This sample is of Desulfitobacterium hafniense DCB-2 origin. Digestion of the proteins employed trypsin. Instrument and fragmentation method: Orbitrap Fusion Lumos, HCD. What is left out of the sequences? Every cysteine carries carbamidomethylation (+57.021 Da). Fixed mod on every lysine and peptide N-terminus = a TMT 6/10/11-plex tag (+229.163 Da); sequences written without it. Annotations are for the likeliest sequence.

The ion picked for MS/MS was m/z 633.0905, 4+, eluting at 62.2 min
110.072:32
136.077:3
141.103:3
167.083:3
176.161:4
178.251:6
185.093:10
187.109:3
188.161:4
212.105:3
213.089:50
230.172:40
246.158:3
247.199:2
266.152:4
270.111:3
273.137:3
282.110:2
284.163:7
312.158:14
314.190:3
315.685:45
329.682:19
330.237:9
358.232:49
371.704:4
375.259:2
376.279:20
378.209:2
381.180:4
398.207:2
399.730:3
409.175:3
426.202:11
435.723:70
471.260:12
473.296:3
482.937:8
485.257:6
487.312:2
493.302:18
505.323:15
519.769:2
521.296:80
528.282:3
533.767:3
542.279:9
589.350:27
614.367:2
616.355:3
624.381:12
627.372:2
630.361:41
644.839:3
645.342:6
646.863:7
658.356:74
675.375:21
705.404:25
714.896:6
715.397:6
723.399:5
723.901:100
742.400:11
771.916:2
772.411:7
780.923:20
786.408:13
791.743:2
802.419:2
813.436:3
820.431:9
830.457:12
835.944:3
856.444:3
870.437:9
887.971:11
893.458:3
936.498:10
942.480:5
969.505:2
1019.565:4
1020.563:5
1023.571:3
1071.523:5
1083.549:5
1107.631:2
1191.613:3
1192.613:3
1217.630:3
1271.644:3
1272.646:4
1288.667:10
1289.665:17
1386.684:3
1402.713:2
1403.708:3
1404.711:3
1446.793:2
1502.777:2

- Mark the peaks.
  y1 376.279; y2 505.323; y4 705.404; y5 820.431; y6^2 589.350; y7^2 646.863; y8^2 675.375; y9 1446.793; y9^2 723.901; y9^3 482.937; y10^2 780.923; y11^2 830.457; y12^2 887.971; y13^2 936.498; b1 358.232; b2 521.296; b3 658.356; b3^2 329.682; b4^2 378.209; b5 870.437; b5^2 435.723; b6 969.505; b6^2 485.257; b7 1083.549; b7^2 542.279; y2-H2O 487.312; y3-H2O 616.355; y5-H2O 802.419; y9-H2O^2 714.896; y10-H2O^2 771.916; y10-NH3^2 772.411; b7-NH3^2 533.767; a1 330.237; a2 493.302; a3 630.361; int(PD-CO) 185.093; int(NP) 212.105; int(PD) 213.089; int(PGD) 270.111; int(PDV) 312.158; int(PDVN) 426.202; int(DK) 473.296; int(PGDK) 627.372; int(GDKD) 645.342; int(PGDKD) 742.400; int(PGDKDA) 813.436; Imm-H 110.072; Imm-Y 136.077; intact tag 230.172; y9-H2O^2 13C 715.397

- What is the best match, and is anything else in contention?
  QYHPDVNPGDKDAEEK, 99%

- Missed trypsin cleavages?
  1, C-terminal to K11.

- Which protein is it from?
  Chaperone protein DnaJ (dnaJ, B8FUN3), residues 30 to 45.